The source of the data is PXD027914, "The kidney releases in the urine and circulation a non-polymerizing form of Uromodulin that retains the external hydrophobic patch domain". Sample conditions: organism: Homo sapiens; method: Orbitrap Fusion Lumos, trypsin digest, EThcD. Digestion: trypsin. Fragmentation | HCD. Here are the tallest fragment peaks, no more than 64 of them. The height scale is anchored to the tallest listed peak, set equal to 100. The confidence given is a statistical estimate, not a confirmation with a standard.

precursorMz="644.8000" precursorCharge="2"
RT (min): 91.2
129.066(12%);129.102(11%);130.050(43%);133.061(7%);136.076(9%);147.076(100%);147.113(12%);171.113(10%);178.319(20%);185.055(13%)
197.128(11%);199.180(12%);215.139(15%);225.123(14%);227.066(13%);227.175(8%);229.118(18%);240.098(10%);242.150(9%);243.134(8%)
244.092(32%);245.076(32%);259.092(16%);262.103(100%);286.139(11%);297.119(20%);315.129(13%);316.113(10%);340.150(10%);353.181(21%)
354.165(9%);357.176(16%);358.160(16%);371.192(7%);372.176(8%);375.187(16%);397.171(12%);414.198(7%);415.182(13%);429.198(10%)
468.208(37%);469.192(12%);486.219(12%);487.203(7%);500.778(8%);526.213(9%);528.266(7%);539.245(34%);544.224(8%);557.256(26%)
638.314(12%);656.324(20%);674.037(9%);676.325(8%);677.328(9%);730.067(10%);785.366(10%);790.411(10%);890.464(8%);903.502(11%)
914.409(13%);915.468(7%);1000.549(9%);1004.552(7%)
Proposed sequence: ELQDAVEELDQ
Assignment confidence: 0.99
Calculated mass: 1287.5830 Da; Mass error: +1.9 ppm; Cleavages seen: 9 of 10; Precursor neutral mass: 1287.585 Da
Fragment ions: y(1) +Q at 147.076 | y(2) +D at 262.103 | y(3) +L at 375.187 | b(2) +EL at 243.134 | b(3) +Q at 371.192 | b(4) +D at 486.219 | b(5) +A at 557.256 | b(6) +V at 656.324 | b(7) +E at 785.366 | b(8) +E at 914.409 | y(1)-H2O at 129.066 | y(1)-NH3 at 130.050 | y(2)-H2O at 244.092 | y(2)-NH3 at 245.076 | y(3)-H2O at 357.176 | y(3)-NH3 at 358.160 | y(4)-NH3 at 487.203 | b(2)-H2O at 225.123 | b(3)-H2O at 353.181 | b(3)-NH3 at 354.165 | b(4)-H2O at 468.208 | b(4)-NH3 at 469.192 | b(5)-H2O at 539.245 | b(6)-H2O at 638.314 | a(2) at 215.139 | AV internal at 171.113 | VE internal at 229.118 | LQ internal at 242.150 | EE internal at 259.092 | DAV internal at 286.139 | QDA internal at 315.129 | EEL internal at 372.176 | QDAV internal at 414.198 | DAVE internal at 415.182 | AVEE internal at 429.198